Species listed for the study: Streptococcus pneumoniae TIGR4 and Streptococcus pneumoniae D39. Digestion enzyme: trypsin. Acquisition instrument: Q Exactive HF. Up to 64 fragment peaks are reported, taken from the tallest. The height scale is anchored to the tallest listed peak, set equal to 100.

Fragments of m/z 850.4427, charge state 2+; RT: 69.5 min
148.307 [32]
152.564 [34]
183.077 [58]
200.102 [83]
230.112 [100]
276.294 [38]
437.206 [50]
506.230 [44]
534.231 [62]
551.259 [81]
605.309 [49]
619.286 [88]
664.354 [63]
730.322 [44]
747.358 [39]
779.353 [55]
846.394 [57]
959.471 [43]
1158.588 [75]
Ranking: {"AQTQIAQIVQNGWDK": "90%"}
PTMs: none | Molecular formula: C74H118N22O24 | Precursor error: +1.1 ppm | Share of listed intensity explained: 37% | Backbone bonds with an ion: 4 of 14 | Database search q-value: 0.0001 | Residues the ladder does not order: A1-Q2, T3-I5, A6-I8, V9-Q10, N11-K15
Peak labels: 619.29: y5; 846.39: y7; 1158.59: y10; 200.10: b2; 730.32: y6-NH3; 183.08: b2-NH3